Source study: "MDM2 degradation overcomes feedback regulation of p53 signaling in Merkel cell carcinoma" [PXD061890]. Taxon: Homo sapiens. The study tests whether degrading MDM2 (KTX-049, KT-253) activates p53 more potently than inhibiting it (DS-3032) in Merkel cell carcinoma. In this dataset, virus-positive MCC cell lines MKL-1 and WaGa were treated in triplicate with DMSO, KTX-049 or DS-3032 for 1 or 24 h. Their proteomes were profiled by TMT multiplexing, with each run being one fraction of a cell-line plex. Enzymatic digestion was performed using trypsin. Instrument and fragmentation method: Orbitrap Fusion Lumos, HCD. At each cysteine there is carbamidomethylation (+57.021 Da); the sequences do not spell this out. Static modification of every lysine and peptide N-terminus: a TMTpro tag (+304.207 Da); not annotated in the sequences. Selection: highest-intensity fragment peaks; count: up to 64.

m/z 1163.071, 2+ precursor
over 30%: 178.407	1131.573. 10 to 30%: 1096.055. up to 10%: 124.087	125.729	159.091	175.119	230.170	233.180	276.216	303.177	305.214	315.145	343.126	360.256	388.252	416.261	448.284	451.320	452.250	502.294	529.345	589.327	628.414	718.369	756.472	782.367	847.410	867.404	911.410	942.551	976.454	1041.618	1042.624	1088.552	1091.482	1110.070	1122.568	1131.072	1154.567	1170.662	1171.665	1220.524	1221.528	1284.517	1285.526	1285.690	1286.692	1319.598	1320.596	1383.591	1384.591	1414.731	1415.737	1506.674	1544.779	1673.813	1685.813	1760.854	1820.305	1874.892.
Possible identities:
1. M(ox)NSEEEDEVWQVIIGAR, probability 99%
PTMs: oxidation on M1
Chemical formula: C93[13C]7H158N24[15N]2O35S
Intensity explained: 30%
Bond coverage: 13 of 16
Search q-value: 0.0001
Taxon: Homo sapiens
Marked peaks: 175.119 is y1 | 303.177 is y3 | 416.261 is y4 | 529.345 is y5 | 628.414 is y6 | 756.472 is y7 | 942.551 is y8 | 1041.618 is y9 | 1170.662 is y10 | 1285.690 is y11 | 1414.731 is y12 | 452.250 is b1 | 782.367 is b4 | 911.410 is b5 | 1284.517 is b8 | 1383.591 is b9 | 502.294 is b2-CH4SO | 589.327 is b3-CH4SO | 718.369 is b4-CH4SO | 847.410 is b5-CH4SO | 976.454 is b6-CH4SO | 1091.482 is b7-CH4SO | 1220.524 is b8-CH4SO | 1319.598 is b9-CH4SO | 1131.072 is p-CH4SO++ | 1154.567 is p-NH3++ | 159.091 is imm(W) | 305.214 is cleaved tag | 1042.624 is y9 13C | 1171.665 is y10 13C | 1221.528 is b8-CH4SO 13C | 1285.526 is b8 13C | 1286.692 is y11 13C | 1320.596 is b9-CH4SO 13C | 1384.591 is b9 13C